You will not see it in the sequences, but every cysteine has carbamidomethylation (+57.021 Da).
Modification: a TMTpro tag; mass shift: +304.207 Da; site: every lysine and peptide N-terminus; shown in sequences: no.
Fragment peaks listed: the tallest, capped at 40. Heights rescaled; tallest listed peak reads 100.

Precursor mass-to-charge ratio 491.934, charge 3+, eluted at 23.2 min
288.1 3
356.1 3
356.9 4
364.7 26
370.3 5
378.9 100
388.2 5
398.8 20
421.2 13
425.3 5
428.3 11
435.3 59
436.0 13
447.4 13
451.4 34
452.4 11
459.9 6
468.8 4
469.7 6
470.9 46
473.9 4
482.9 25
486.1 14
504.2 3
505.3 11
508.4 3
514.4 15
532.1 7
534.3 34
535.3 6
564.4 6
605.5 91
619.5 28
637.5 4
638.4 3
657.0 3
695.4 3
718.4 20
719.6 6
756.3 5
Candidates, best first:
1) WQHLASGGSAR (secure, 99%)
Formula: C58[13C]7H101N19[15N]2O18 | Monoisotopic mass: 1472.7809 Da | Explained intensity: 65% | Bonds covered: 5 of 10 | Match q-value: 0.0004 | Protein: Cytochrome P450 CYP4F15 (Cyp4f15, Q99N18) | Protein positions: 183-193 | Organism: Mus musculus | Residues whose order the peaks leave open: W1-Q2, G7-R11
Matched peaks: 378.9 [b3(2+)]; 605.5 [y7]; 435.3 [b4(2+)]; 470.9 [b5(2+)]; 534.3 [y6]; 619.5 [b2]; 718.4 [y8]; 514.4 [b6(2+)]; 486.1 [precursor-18(3+)]; 447.4 [y5]; 428.3 [y9(2+)]; 719.6 [y8 iso1]; 535.3 [y6 iso1]

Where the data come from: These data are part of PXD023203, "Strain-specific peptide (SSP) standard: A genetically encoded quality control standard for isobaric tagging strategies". Sample species: Mus musculus. Conditions of this sample: material: liver; mixed channels: liver from 8 mouse strains (129S1/SvImJ, A/J, C57BL/6J, CAST/EiJ, NOD/ShiLtJ, NZO/HlLtJ, PWK/PhJ, WSB/EiJ). Peptides were generated by digestion with trypsin. Fragmentation was carried out by CID, with Orbitrap Eclipse as the instrument. Fragments were measured at unit resolution, so match them within 0.5 m/z.